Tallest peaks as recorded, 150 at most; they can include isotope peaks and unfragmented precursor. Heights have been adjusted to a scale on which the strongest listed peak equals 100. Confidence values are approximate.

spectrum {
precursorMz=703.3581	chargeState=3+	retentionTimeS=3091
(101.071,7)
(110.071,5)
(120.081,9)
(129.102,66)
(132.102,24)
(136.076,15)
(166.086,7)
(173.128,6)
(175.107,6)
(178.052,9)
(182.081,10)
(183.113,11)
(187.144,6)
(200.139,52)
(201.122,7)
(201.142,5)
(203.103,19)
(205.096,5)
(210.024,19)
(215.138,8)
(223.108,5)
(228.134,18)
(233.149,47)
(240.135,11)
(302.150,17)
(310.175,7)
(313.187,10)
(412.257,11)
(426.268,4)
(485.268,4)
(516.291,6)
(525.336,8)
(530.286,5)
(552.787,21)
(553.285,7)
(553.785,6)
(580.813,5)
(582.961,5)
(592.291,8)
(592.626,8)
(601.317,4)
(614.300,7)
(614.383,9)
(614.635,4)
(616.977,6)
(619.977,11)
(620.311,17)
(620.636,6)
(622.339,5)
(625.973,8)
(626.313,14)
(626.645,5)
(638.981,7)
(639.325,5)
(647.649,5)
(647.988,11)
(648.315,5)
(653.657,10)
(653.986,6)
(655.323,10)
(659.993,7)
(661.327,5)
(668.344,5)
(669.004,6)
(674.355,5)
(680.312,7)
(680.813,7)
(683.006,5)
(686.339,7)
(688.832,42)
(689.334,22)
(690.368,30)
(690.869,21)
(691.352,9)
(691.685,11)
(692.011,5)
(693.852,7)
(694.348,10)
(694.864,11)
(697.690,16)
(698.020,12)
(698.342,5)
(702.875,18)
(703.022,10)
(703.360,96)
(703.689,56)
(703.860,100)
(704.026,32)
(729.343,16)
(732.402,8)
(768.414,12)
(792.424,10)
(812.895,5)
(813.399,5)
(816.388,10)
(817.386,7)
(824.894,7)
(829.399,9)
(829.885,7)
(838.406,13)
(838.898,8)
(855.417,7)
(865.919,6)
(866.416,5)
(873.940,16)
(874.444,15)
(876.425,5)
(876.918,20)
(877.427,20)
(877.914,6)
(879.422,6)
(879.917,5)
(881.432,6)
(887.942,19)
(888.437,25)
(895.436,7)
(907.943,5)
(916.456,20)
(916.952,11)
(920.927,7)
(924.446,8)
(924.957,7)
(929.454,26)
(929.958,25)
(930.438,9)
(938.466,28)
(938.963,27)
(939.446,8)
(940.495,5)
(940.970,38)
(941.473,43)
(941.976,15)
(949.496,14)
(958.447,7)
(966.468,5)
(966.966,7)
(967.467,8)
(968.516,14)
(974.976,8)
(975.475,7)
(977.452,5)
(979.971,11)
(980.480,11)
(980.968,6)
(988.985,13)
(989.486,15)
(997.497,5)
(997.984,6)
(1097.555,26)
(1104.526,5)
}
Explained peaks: 132.10: y1 | 136.08: Y immonium | 200.14: a2 | 201.14: a2 13C | 215.14: y2-H2O | 228.13: b2 | 233.15: y2 | 485.27: b4 | 601.32: int. PTTVTT | 680.31: b11-NH3++ | 680.81: b11-NH3++ 13C | 688.83: b11++ | 689.33: b11++ 13C | 690.37: y12++ | 690.87: y12++ 13C | 697.69: prec-NH3+++ | 698.02: prec-NH3+++ 13C | 703.36: prec+++ | 703.69: prec+++ 13C | 704.03: prec+++ 13C2 | 729.34: b6 | 829.40: b14-H2O++ | 829.89: b14-NH3++ | 838.41: b14++ | 876.92: y15++ | 877.43: y15++ 13C | 879.42: b15-NH3++ | 879.92: b15-NH3++ 13C | 887.94: b15++ | 888.44: b15++ 13C | 924.45: b8-H2O | 929.45: b16-H2O++ | 929.96: b16-H2O++ 13C | 938.47: b16++ | 938.96: b16++ 13C | 940.97: y16++ | 941.47: y16++ 13C | 941.98: y16++ 13C2 | 988.99: b17++ | 989.49: b17++ 13C
Candidate peptides:
1. NLKEEDGRYRDPTTVTTL (secure)
Calculated mass: 2107.0546 Da; Cleavages seen: 9 of 17; Organism: Homo sapiens

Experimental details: The sample under study is from Homo sapiens. Experimental condition: material: prefrontal cortex, sarkosyl-insoluble filament extract; clinical group: FTLD-TDP type C; extract: sarkosyl-insoluble, chymotrypsin digest; fraction: 2. Enzyme: chymotrypsin. Acquisition details: instrument Q Exactive Plus, fragmentation HCD.